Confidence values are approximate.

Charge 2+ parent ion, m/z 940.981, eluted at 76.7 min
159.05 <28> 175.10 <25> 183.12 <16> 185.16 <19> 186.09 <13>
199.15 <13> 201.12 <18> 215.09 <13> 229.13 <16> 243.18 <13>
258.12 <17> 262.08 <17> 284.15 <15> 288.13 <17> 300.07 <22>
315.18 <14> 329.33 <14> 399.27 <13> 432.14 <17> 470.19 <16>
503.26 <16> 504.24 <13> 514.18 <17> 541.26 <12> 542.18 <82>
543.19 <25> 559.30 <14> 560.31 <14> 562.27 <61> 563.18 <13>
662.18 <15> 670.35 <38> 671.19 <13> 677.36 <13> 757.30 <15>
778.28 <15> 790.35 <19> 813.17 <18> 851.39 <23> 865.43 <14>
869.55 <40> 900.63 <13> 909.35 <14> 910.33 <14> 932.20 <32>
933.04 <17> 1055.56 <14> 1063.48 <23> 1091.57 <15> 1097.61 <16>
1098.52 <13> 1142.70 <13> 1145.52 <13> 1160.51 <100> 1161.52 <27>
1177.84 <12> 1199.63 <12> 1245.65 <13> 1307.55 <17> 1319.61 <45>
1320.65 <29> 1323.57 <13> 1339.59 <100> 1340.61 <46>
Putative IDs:
* (+27.99)-DRLEPPELILDANMAR (likely, 75%)
Observed mass: 1879.947 Da
Peak identities:
y1	175.10
b2	300.07
a4	514.18
b4	542.18
b4 13C	543.19
y5	562.27
y5 13C	563.18
y12++	670.35
y6	677.36
y7	790.35
b7	865.43
y15++	869.55
parent-H2O++	932.20
a9	1063.48
b9	1091.57
y10	1145.52
b11	1319.61
b11 13C	1320.65
y12	1339.59
y12 13C	1340.61

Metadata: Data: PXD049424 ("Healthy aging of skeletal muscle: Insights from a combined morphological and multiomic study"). The specimen is from Homo sapiens. The sample: material: skeletal muscle biopsy; clinical group: healthy (no neuromuscular disorder); extract: whole tissue protein lysate, tryptic digest. Proteolysis was carried out with trypsin. Spectra from Orbitrap Fusion Lumos, fragmentation method HCD. Fragment m/z values are accurate only to about 0.5.